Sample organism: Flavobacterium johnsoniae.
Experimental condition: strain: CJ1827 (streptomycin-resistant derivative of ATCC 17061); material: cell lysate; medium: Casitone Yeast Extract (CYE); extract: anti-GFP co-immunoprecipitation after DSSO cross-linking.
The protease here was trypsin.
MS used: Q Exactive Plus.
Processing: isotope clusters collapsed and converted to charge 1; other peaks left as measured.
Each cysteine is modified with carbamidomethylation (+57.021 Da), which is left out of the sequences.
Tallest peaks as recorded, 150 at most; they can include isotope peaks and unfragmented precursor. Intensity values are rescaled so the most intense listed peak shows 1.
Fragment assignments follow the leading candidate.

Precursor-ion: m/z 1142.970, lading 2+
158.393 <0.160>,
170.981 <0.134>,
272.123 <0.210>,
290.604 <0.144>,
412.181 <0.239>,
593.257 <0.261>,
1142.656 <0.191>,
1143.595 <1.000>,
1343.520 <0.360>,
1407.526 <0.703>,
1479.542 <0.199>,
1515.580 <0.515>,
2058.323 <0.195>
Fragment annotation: y12 (1407.526) | b3 +EAA (272.123) | b6 +YSA (593.257) | y12-CH4SO (1343.520)
Top hit: EAAYSAITAGSDM[Oxidation]DM[Oxidation]ESNAYR
Confidence: low, 60%
Alternatives: other (low, 40%)